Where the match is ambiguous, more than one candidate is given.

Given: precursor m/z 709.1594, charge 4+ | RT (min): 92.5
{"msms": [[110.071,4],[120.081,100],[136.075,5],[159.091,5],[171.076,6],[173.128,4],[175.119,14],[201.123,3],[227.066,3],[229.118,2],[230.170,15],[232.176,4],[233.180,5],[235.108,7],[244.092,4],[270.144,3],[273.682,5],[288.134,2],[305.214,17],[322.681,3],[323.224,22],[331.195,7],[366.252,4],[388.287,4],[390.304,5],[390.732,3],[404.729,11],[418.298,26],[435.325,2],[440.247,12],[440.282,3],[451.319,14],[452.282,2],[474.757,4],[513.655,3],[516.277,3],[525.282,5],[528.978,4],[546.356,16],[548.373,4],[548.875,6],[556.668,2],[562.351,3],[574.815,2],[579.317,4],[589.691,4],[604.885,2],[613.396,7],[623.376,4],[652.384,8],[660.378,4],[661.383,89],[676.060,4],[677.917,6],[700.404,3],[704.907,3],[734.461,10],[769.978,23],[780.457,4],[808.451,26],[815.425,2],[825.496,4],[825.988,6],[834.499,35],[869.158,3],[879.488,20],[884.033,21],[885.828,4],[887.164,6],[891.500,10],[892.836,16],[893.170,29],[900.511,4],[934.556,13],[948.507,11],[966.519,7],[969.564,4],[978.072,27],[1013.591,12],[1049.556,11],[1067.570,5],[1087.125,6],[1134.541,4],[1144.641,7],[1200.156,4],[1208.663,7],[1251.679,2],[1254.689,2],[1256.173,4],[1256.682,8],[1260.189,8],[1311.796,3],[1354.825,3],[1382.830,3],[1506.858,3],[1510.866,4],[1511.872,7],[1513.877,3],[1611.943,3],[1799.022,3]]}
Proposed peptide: (tmtpro)-LQDFASTVEALEEGK(tmtpro)K(tmtpro)R (prob. 99%)
Modifications: a TMTpro tag on the N-terminus, a TMTpro tag on K15 and a TMTpro tag on K16
Molecular formula: C107[13C]21H212N26[15N]6O38
Precursor error: -2.9 ppm
Cleavages seen: 14 of 16
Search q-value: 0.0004
From protein: Myosin-11 (MYH11, P35749)
Protein positions: 1380-1396
Taxon: Homo sapiens
Residues the ladder does not order: G14-K16
Fragment annotation:
y1: 175.12
y4++: 548.88
y4+++: 366.25
y5++: 613.40
y6: 1354.83
y6++: 677.92
y6+++: 452.28
y7++: 734.46
y8++: 769.98
y8+++: 513.66
y9++: 834.50
y9+++: 556.67
y10++: 884.03
y10+++: 589.69
y11++: 934.56
y11+++: 623.38
y12++: 978.07
y12+++: 652.38
y13++: 1013.59
y13+++: 676.06
y14++: 1087.13
y15++: 1144.64
y16++: 1208.66
b1: 418.30
b2: 546.36
b3: 661.38
b4: 808.45
b5: 879.49
b6: 966.52
b7: 1067.57
y5-NH3++: 604.89
y9-H2O++: 825.50
y9-NH3++: 825.99
y12-NH3++: 969.56
y16-NH3++: 1200.16
b6-H2O: 948.51
b7-H2O: 1049.56
a1: 390.30
a4: 780.46
prec-NH3++++: 704.91
int. TV-CO: 173.13
int. TV: 201.12
int. VE: 229.12
int. QD: 244.09
Imm-F: 120.08
intact tag: 305.21

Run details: Material from Homo sapiens was analysed. The digest was prepared with trypsin. Mass spectrometer Orbitrap Exploris 480, fragmentation HCD.